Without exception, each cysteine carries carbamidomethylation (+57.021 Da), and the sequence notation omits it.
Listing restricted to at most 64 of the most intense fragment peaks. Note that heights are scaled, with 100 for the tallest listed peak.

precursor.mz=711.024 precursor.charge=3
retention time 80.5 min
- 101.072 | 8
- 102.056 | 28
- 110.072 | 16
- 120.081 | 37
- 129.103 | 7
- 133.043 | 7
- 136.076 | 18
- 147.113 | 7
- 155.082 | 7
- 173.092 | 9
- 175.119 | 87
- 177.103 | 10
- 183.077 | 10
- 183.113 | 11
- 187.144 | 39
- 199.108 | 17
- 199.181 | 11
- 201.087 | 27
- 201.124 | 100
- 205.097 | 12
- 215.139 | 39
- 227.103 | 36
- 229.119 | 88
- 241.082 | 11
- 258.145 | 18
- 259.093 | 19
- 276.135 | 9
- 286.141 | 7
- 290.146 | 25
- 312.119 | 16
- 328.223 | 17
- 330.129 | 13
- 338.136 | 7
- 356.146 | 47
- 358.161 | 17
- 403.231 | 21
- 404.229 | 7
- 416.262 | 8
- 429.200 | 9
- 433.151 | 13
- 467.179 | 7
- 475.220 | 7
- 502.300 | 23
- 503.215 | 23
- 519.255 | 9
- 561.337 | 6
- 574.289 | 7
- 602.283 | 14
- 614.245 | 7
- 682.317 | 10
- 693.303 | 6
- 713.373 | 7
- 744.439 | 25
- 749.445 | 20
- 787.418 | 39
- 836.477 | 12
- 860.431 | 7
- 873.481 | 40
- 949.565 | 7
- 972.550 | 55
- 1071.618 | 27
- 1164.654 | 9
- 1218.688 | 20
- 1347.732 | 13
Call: VEEAEPEEFVVEK(gg)VLDR
Probability: 99%
Next best: none
Modified residues: a diglycine remnant of ubiquitin on K13
Elemental formula: C93H147N23O34
Calculated mass: 2130.0481 Da
Intensity explained: 70%
Source protein: Chromobox protein homolog 3 (CBX3, Q13185)
Protein positions: 22-38
Neutral mass: 2130.050 Da
Annotated peaks:
- 101.072 | 8 ?
- 102.056 | 28 imm(E)
- 110.072 | 16 ?
- 120.081 | 37 imm(F)
- 129.103 | 7 ?
- 133.043 | 7 ?
- 136.076 | 18 ?
- 147.113 | 7 ?
- 155.082 | 7 ?
- 173.092 | 9 internal-EA-CO
- 175.119 | 87 y1+
- 177.103 | 10 ?
- 183.077 | 10 internal-EA-H2O
- 183.113 | 11 ?
- 187.144 | 39 ?
- 199.108 | 17 internal-EP-CO
- 199.181 | 11 ?
- 201.087 | 27 internal-EA
- 201.124 | 100 a2+
- 205.097 | 12 ?
- 215.139 | 39 ?
- 227.103 | 36 internal-EP
- 229.119 | 88 b2+
- 241.082 | 11 internal-EE-H2O
- 258.145 | 18 ?
- 259.093 | 19 internal-EE
- 276.135 | 9 ?
- 286.141 | 7 ?
- 290.146 | 25 y2+
- 312.119 | 16 internal-EEA-H2O
- 328.223 | 17 ?
- 330.129 | 13 internal-EEA
- 338.136 | 7 internal-EPE-H2O
- 356.146 | 47 internal-EPE
- 358.161 | 17 b3+
- 403.231 | 21 y3+
- 404.229 | 7 ?
- 416.262 | 8 ?
- 429.200 | 9 b4+
- 433.151 | 13 ?
- 467.179 | 7 ?
- 475.220 | 7 ?
- 502.300 | 23 y4+
- 503.215 | 23 internal-PEEF
- 519.255 | 9 ?
- 561.337 | 6 ?
- 574.289 | 7 ?
- 602.283 | 14 internal-PEEFV
- 614.245 | 7 ?
- 682.317 | 10 ?
- 693.303 | 6 ?
- 713.373 | 7 ?
- 744.439 | 25 y5+
- 749.445 | 20 ?
- 787.418 | 39 y12++
- 836.477 | 12 ?
- 860.431 | 7 ?
- 873.481 | 40 y6+
- 949.565 | 7 ?
- 972.550 | 55 y7+
- 1071.618 | 27 y8+
- 1164.654 | 9 ?
- 1218.688 | 20 y9+
- 1347.732 | 13 y10+

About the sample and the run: The analysed material came from Homo sapiens. Sample details: strain: U2OS; material: cells; treatment: MG132 (proteasome inhibitor); dose: 10 µM; time: 4 h; medium: DMEM with 10% fetal bovine serum; extract: diGly (K-ε-GG) antibody enrichment; fraction: pool P1. Peptides were produced with trypsin as the protease. The measurements used Q Exactive as the mass spectrometer and HCD for fragmentation.